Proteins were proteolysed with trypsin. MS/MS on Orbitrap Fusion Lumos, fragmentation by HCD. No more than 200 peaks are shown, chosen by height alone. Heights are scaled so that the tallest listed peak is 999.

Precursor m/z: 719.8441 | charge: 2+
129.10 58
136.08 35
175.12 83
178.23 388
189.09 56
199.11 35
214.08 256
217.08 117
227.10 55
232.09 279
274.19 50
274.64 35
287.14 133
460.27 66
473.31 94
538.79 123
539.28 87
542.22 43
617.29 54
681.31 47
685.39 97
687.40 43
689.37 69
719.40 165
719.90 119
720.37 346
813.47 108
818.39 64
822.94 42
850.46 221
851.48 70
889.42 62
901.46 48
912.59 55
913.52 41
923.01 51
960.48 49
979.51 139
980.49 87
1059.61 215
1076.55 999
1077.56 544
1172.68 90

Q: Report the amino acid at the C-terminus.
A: Arginine, symbol R.

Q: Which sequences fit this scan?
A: SSGMPEYNIWVR
ID confidence: confident

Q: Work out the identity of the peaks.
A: 136.08 is imm Y, 175.12 is y1, 199.11 is internal-PE-CO, 214.08 is b3-H2O, 227.10 is internal-PE, 232.09 is b3, 274.19 is y2, 460.27 is y3, 538.79 is y8++, 617.29 is internal-PEYNI, 850.46 is y6, 979.51 is y7, 1076.55 is y8, 1077.56 is y8 isotope